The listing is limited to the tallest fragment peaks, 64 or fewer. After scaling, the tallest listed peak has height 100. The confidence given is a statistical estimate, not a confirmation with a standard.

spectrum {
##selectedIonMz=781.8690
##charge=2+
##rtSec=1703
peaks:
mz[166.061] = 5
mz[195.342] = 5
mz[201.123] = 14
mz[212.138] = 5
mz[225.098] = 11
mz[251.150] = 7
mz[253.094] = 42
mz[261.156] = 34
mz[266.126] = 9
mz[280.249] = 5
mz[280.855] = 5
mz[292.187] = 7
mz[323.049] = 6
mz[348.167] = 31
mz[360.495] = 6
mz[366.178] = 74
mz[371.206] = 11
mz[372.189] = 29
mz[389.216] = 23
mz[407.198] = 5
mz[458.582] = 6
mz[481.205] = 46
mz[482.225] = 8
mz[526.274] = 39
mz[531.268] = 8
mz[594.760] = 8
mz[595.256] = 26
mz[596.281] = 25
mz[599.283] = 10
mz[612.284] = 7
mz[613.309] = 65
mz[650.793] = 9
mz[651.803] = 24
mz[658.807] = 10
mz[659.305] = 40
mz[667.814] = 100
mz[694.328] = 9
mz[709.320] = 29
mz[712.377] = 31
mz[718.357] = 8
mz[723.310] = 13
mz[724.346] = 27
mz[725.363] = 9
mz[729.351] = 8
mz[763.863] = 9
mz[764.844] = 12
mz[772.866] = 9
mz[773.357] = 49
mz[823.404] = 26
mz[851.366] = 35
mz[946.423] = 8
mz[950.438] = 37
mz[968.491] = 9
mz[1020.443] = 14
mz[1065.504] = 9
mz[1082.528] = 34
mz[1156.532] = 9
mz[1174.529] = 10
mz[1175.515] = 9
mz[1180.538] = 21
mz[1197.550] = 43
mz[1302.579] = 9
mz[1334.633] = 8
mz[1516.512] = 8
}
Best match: DIHDNQQVSHQNK
Estimated confidence: confident
Modifications: none
Chemical formula: C63H99N23O24
Calculated monoisotopic mass: 1561.7233 Da
Error: +0.1 ppm
Explained intensity: 84%
Measured neutral mass: 1561.723 Da
Order not fixed by the main ion series: N12-K13
Peak labels:
* 201.123 = a2
* 225.098 = int SH
* 251.150 = int IH
* 253.094 = int HD
* 261.156 = y2
* 266.126 = int HQ
* 348.167 = b3-H2O
* 366.178 = b3
* 371.206 = y3-H2O
* 372.189 = y3-NH3
* 389.216 = y3
* 481.205 = b4
* 526.274 = y4
* 595.256 = b5
* 596.281 = y5-NH3
* 599.283 = y10++
* 613.309 = y5
* 651.803 = b11++
* 658.807 = y11-H2O++
* 659.305 = y11-NH3++
* 667.814 = y11++
* 712.377 = y6
* 723.310 = b6
* 724.346 = y12++
* 772.866 = p-H2O++
* 773.357 = p-NH3++
* 823.404 = y7-NH3
* 851.366 = b7
* 950.438 = b8
* 968.491 = y8
* 1020.443 = b9-NH3
* 1065.504 = y9-NH3
* 1082.528 = y9
* 1156.532 = b10-H2O
* 1174.529 = b10
* 1180.538 = y10-NH3
* 1197.550 = y10
* 1302.579 = b11
* 1334.633 = y11

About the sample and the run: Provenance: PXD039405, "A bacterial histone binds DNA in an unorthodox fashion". Sample conditions: organism: Bdellovibrio bacteriovorus; material: cells; extract: whole cell extract; method: Q Exactive, HCD, 120 min gradient. The protein sample was treated with trypsin for digestion. For these spectra the fragmentation method was HCD.